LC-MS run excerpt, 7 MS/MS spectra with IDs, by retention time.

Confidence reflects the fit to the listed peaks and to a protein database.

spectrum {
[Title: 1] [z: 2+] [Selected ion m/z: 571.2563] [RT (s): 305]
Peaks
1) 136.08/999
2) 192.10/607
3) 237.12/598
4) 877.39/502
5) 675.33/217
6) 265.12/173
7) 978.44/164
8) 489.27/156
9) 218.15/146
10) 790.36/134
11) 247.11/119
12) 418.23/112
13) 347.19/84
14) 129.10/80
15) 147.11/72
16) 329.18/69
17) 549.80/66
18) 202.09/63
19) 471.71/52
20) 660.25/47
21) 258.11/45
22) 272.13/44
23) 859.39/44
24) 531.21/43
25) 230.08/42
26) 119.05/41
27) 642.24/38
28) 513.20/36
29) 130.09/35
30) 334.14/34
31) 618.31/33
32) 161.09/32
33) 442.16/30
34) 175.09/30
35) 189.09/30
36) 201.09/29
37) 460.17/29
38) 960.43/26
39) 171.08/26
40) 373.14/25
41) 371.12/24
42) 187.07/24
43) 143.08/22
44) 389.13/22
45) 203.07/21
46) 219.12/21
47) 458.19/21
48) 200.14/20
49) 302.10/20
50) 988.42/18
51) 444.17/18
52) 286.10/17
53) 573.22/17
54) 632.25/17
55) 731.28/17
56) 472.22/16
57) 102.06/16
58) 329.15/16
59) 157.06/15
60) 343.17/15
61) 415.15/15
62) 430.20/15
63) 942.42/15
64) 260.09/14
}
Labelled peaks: 136.08 (imm Y), 237.12 (a(2)), 877.39 (y(9)), 675.33 (y(7)), 265.12 (b(2)), 978.44 (y(10)), 489.27 (y(5)), 218.15 (y(2)), 790.36 (y(8)), 247.11 (b(2)-H2O), 418.23 (y(4)), 347.19 (y(3)), 129.10 (y(1)-H2O), 147.11 (y(1)), 329.18 (y(3)-H2O), 258.11 (GEA internal), 272.13 (EAA internal), 859.39 (y(9)-H2O), 130.09 (y(1)-NH3), 334.14 (b(3)-H2O), 618.31 (y(6)), 161.09 (TS-CO internal), 189.09 (TS internal), 201.09 (EA internal), 960.43 (y(10)-H2O), 171.08 (TS-H2O internal), 373.14 (DGEA internal), 187.07 (GE internal), 143.08 (AA internal), 389.13 (SDGE internal), 203.07 (SD internal), 200.14 (y(2)-H2O), 302.10 (DGE internal), 102.06 (imm E), 329.15 (GEAA internal), 343.17 (AAEA internal), 430.20 (y(9)-H2O²⁺), 260.09 (SDG internal)
Sequence: YTSDGEAAEAK
Confidence: 99%
Precursor error: +4.0 ppm; Cleavages seen: 10 of 10

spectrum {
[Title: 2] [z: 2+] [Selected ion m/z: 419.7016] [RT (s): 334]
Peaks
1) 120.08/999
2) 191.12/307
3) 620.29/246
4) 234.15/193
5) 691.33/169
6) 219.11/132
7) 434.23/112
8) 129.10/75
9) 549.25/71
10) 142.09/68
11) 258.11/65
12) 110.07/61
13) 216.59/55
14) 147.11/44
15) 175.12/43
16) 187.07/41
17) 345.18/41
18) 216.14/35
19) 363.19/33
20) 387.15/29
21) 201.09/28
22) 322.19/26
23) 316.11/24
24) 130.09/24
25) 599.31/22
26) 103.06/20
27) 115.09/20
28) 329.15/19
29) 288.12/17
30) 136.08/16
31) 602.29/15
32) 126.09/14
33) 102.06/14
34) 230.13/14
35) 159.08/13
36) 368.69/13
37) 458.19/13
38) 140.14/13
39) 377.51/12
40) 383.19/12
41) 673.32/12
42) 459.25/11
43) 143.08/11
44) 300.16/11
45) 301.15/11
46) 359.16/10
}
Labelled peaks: 120.08 (imm F), 191.12 (a(2)), 620.29 (y(6)), 234.15 (y(2)), 691.33 (y(7)), 219.11 (b(2)), 434.23 (y(4)), 129.10 (y(1)-H2O), 549.25 (y(5)), 258.11 (AAD internal), 147.11 (y(1)), 187.07 (AD internal), 345.18 (y(3)-H2O), 216.14 (y(2)-H2O), 363.19 (y(3)), 387.15 (ADAE internal), 201.09 (AE internal), 316.11 (DAE internal), 130.09 (y(1)-NH3), 115.09 (AA-CO internal), 329.15 (AADA internal), 288.12 (AES internal), 602.29 (y(6)-H2O), 102.06 (imm E), 159.08 (AD-CO internal), 673.32 (y(7)-H2O), 143.08 (AA internal)
Sequence: FAADAESK
Confidence: 99%
Precursor error: +2.1 ppm; Cleavages seen: 7 of 7

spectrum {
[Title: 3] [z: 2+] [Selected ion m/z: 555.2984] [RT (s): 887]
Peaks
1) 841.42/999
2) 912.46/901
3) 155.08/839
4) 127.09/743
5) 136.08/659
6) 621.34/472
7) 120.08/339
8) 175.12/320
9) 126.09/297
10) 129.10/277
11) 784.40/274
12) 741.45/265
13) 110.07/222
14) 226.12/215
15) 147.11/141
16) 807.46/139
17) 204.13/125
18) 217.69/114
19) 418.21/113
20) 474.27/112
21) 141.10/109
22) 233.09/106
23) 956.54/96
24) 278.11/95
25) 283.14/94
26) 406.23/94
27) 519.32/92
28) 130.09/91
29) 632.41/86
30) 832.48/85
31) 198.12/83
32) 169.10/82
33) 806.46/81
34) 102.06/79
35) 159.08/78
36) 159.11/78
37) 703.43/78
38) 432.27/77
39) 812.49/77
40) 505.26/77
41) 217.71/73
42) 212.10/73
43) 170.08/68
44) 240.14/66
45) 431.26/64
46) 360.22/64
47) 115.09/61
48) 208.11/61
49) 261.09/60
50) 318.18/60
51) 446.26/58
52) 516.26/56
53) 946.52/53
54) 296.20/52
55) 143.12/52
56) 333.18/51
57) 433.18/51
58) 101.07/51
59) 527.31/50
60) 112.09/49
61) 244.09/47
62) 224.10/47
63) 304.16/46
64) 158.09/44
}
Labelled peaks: 136.08 (imm Y), 129.10 (y(1)-H2O), 147.11 (y(1)), 278.11 (b(2)), 406.23 (y(4)), 519.32 (y(5)), 130.09 (y(1)-NH3), 632.41 (y(6)), 832.48 (y(8)), 102.06 (imm E), 703.43 (y(7)), 261.09 (b(2)-NH3), 946.52 (y(9))
Sequence: YNEAILSTAK
Confidence: 90%
Precursor error: +5.2 ppm; Cleavages seen: 7 of 9; Protein's organism: Zea mays

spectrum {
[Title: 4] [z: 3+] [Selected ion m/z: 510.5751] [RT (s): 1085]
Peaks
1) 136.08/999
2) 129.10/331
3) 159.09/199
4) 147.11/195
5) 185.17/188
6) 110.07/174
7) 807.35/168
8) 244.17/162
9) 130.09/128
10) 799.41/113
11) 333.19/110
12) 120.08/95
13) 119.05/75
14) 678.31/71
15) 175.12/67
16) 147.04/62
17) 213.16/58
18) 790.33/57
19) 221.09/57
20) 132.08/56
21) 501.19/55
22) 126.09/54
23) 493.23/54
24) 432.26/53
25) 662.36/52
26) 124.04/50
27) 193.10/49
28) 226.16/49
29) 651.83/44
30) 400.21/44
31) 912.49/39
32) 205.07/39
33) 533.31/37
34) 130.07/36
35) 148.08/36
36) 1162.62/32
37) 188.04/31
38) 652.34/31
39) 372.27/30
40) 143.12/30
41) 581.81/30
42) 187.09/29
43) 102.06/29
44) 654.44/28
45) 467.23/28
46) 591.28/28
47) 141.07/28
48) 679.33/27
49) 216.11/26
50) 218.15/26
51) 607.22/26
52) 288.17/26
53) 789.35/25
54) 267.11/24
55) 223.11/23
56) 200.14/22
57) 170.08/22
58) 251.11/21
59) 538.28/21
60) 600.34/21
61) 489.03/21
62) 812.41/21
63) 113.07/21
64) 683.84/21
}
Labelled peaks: 136.08 (imm Y), 129.10 (y(1)-H2O), 159.09 (imm W), 147.11 (y(1)), 110.07 (imm H), 130.09 (y(1)-NH3), 799.41 (y(6)), 333.19 (y(2)), 221.09 (b(2)), 432.26 (y(3)), 662.36 (y(5)), 193.10 (a(2)), 651.83 (y(11)-CH4SO²⁺), 400.21 (y(6)²⁺), 912.49 (y(7)), 205.07 (GM[Oxidation] internal), 533.31 (y(4)), 1162.62 (y(9)), 581.81 (y(9)²⁺), 102.06 (imm E), 467.23 (HETV internal), 267.11 (HE internal), 223.11 (SY-CO internal), 251.11 (SY internal), 538.28 (y(8)²⁺), 683.84 (y(11)²⁺)
Sequence: YGM[Oxidation]SYIHETVWK
Confidence: 99%
Precursor error: +0.9 ppm; Cleavages seen: 11 of 11

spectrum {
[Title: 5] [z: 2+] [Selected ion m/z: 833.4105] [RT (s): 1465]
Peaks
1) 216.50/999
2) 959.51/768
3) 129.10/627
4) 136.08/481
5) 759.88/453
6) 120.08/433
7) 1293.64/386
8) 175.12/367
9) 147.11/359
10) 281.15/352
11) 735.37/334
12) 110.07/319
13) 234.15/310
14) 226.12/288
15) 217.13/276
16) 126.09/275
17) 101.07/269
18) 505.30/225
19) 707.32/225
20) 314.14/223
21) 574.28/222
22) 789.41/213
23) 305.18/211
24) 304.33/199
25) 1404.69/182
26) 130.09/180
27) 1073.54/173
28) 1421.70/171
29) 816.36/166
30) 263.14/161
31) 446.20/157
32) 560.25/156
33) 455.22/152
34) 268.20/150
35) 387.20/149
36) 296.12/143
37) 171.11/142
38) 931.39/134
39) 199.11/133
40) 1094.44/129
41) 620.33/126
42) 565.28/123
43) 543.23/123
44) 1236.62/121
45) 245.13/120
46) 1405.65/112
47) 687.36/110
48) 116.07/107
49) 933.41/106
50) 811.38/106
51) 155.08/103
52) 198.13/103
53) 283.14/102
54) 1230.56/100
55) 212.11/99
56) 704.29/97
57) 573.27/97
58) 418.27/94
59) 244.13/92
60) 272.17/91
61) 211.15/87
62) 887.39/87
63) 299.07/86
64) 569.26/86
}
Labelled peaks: 959.51 (y(9)), 129.10 (y(1)-H2O), 136.08 (imm Y), 759.88 (y(14)²⁺), 120.08 (imm F), 1293.64 (y(12)), 147.11 (y(1)), 234.15 (y(2)), 217.13 (a(2)), 101.07 (imm Q), 505.30 (y(5)), 707.32 (b(6)), 305.18 (y(3)), 1404.69 (y(13)-NH3), 130.09 (y(1)-NH3), 1073.54 (y(10)), 1421.70 (y(13)), 446.20 (PQGY internal), 560.25 (PQGYN internal), 455.22 (PELD internal), 620.33 (y(6)), 1236.62 (y(11)), 245.13 (b(2)), 933.41 (b(8)), 283.14 (PQG internal), 1230.56 (b(11)-H2O), 418.27 (y(4))
Sequence: FPQGYNPELDSLASK
Confidence: 99%
Precursor error: +1.1 ppm; Cleavages seen: 13 of 14

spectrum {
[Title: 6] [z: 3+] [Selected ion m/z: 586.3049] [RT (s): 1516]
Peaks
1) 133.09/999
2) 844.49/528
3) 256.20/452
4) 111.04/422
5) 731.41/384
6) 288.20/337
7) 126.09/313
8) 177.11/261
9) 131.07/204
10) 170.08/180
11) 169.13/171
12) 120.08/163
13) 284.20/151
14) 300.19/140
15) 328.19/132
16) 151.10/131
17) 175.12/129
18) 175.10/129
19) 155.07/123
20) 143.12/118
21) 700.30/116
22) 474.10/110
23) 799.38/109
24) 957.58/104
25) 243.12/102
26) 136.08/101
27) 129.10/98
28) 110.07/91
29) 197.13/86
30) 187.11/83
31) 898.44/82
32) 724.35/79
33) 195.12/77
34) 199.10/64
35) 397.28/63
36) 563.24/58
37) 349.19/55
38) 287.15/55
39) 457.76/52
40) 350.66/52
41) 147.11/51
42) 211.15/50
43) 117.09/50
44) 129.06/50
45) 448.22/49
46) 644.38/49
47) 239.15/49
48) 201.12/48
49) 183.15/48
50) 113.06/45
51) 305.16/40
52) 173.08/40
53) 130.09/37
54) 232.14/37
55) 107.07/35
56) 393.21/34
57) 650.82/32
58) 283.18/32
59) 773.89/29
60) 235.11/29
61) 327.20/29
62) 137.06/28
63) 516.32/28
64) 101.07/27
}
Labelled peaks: 120.08 (imm F), 175.12 (y(1)), 700.30 (y(6)), 799.38 (y(7)), 110.07 (imm H), 898.44 (y(8)), 724.35 (y(13)²⁺), 563.24 (y(5)), 350.66 (y(6)²⁺), 211.15 (b(2)), 448.22 (y(4)), 183.15 (a(2)), 232.14 (y(2)), 650.82 (y(12)²⁺), 773.89 (y(14)²⁺)
Sequence: IPVFSDSIVVHDSEGR
Confidence: 90%
Precursor error: +7.8 ppm; Cleavages seen: 10 of 15

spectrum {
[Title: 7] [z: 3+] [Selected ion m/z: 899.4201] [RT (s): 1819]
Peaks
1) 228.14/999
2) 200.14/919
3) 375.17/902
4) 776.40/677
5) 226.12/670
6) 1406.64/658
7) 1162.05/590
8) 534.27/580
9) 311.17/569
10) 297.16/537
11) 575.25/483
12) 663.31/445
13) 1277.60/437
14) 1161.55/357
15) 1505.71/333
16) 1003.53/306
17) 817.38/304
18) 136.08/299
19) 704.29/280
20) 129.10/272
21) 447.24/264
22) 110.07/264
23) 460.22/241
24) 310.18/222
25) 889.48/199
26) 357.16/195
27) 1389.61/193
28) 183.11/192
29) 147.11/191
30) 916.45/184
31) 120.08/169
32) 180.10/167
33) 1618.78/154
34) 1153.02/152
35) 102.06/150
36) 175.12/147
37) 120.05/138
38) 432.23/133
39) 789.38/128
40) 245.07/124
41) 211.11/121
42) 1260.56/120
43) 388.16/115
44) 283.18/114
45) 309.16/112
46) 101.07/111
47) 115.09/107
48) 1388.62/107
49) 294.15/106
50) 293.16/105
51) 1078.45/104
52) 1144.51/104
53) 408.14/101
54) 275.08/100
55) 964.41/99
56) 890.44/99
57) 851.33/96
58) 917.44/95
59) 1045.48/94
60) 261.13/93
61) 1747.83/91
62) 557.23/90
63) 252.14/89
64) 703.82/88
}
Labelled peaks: 228.14 (b(2)), 200.14 (a(2)), 375.17 (b(3)), 776.40 (y(6)), 226.12 (PQ internal), 1406.64 (y(11)), 1162.05 (y(19)²⁺ 13C), 534.27 (y(4)), 311.17 (b(3)-CH4SO), 297.16 (PQA internal), 575.25 (PQAYD internal), 663.31 (y(5)), 1277.60 (y(10)), 1161.55 (y(19)²⁺), 1505.71 (y(12)), 1003.53 (y(8)), 136.08 (imm Y), 704.29 (PQAYDE internal), 129.10 (y(1)-H2O), 447.24 (y(3)), 110.07 (imm H), 460.22 (PQAY internal), 310.18 (y(2)), 889.48 (y(7)), 357.16 (b(3)-H2O), 1389.61 (y(11)-NH3), 147.11 (y(1)), 102.06 (imm E), 245.07 (DE internal), 211.11 (b(2)-NH3), 388.16 (C[Carbamidomethyl]NI internal), 101.07 (imm Q), 1078.45 (b(9)), 408.14 (YDE internal), 275.08 (NC[Carbamidomethyl] internal), 261.13 (LM[Oxidation] internal), 1747.83 (y(14)), 703.82 (y(11)²⁺)
Sequence: NLM[Oxidation]PQAYDELVENC[Carbamidomethyl]NILESHYK
Confidence: 99%
Precursor error: +4.7 ppm; Cleavages seen: 15 of 21

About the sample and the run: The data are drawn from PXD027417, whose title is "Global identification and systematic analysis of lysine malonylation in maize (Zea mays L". Source organism: Zea mays. Qualitative survey of lysine malonylation in maize young leaves. Leaf protein pooled from three plants was digested, fractionated and enriched with an anti-malonyllysine antibody, then analysed by LC-MS/MS to map malonylation sites; there is no comparison between conditions. Sample conditions: strain: Qingnong-11; material: young leaves; time: four-leaf stage; setting: greenhouse, 25 °C; extract: anti-malonyllysine antibody enrichment of tryptic peptides. The digest was prepared with trypsin. Data were collected with HCD fragmentation on Q Exactive Plus.